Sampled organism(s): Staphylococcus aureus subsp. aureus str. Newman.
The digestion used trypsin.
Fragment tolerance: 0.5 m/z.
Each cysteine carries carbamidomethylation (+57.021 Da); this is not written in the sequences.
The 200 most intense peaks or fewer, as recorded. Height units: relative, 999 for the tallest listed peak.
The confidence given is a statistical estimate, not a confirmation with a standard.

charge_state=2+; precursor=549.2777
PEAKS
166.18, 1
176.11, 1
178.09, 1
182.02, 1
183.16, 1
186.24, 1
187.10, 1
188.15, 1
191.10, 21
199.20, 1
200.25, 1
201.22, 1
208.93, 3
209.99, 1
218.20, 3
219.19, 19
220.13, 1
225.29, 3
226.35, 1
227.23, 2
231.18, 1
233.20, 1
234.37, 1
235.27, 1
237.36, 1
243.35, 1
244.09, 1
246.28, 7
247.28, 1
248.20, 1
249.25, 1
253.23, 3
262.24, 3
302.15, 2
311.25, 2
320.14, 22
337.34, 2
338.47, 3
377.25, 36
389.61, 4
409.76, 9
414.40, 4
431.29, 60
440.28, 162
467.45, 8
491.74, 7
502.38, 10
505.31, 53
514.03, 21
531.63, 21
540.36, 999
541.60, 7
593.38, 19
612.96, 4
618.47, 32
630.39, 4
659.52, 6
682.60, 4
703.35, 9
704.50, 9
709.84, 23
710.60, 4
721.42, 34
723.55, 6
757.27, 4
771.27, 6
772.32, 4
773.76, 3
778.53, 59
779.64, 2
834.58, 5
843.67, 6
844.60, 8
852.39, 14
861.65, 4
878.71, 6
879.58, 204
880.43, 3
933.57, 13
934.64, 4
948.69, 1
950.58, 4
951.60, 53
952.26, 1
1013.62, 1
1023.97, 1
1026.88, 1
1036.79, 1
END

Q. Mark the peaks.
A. y3 +MVK (377.25), y4 +Q (505.31), y5 +I (618.47), y6 +C (778.53), y7 +T (879.58), y7 2+ (440.28), y8 2+ +F (514.03), b3 +AFT (320.14), b6 +CIQ (721.42), b8 +MV (951.60), y7-H2O 2+ (431.29), a2 (191.10), precursor-H2O 2+ (540.36), y6 M+1 (779.64), y7 M+1 (880.43)

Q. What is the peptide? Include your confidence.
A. AFTCIQMVK (90%); AFTCLQMVK (10%)
Leucine and isoleucine cannot be told apart here.

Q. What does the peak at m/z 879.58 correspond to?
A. Peak m/z 879.58 -> y7: the last 7 residues (TCIQMVK), charge 1+.